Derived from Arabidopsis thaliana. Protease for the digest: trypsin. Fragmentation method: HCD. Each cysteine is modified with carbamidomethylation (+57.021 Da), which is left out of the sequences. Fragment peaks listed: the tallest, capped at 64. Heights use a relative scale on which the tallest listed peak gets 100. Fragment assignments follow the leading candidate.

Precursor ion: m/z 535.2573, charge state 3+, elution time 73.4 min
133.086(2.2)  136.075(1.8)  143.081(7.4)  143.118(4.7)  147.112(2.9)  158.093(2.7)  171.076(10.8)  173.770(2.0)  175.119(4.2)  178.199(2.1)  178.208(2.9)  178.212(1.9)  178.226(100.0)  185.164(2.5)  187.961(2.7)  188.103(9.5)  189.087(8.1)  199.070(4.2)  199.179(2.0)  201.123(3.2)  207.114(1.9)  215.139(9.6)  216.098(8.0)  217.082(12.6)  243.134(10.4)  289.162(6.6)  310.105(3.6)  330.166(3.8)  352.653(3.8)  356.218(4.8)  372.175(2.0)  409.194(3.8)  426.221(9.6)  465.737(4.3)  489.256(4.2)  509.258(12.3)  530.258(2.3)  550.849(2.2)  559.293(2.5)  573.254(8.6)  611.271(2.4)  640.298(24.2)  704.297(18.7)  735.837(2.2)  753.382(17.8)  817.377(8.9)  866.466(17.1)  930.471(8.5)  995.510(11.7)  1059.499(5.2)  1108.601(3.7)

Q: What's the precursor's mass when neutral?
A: Multiplying (m/z − 1.00728) by 3 gives a neutral mass of 1602.750 Da.

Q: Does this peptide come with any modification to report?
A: Yes. To report: oxidation on M10.

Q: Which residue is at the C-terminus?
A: R, arginine.

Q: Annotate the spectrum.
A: 175.12 -> y1; 289.16 -> y2; 426.22 -> y3; 573.25 -> y4; 704.30 -> y5; 352.65 -> y5++; 817.38 -> y6; 409.19 -> y6++; 930.47 -> y7; 465.74 -> y7++; 1059.50 -> y8; 530.26 -> y8++; 216.10 -> b2; 158.09 -> y1-NH3; 509.26 -> y4-CH4SO; 640.30 -> y5-CH4SO; 753.38 -> y6-CH4SO; 866.47 -> y7-CH4SO; 995.51 -> y8-CH4SO; 199.07 -> b2-NH3; 188.10 -> a2; 330.17 -> int SEL; 356.22 -> int LEL; 372.18 -> int ELE

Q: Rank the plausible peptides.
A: NTSELELLMM(ox)HNR 95%